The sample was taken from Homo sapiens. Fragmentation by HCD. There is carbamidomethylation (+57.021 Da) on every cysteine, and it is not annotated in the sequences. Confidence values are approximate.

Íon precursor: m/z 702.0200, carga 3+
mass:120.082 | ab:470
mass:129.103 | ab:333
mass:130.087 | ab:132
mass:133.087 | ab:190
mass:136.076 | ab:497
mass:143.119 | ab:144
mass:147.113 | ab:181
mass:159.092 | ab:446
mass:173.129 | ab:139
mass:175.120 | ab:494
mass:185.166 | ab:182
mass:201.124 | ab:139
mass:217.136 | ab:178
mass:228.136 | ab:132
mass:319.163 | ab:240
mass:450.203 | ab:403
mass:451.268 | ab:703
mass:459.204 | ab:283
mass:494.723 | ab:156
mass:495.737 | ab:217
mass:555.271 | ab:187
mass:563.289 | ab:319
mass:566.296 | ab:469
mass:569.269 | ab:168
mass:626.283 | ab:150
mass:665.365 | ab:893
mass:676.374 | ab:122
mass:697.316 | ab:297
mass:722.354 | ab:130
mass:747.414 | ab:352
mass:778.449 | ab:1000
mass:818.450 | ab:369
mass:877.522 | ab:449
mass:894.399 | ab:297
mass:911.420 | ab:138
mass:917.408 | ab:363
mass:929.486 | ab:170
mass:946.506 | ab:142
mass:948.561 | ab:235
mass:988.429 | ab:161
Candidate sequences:
1. NPDEAVAYGAAVQAAILMGDK (near certain)
Mods: none
Chemical formula: C91H146N24O31S
Monoisotopic mass: 2103.0307 Da
Bonds covered: 12 of 20
Order not shown by the fragments: N1-V6, Y8-G9, A11-V12, G19-D20
Fragment assignments: 129.103 -> y1-H2O; 130.087 -> y1-NH3; 136.076 -> imm(Y); 147.113 -> y1; 319.163 -> y3; 450.203 -> y4; 563.289 -> y5; 626.283 -> b6; 676.374 -> y6; 697.316 -> b7; 747.414 -> y7; 818.450 -> y8; 917.408 -> b9; 929.486 -> y9-NH3; 946.506 -> y9; 988.429 -> b10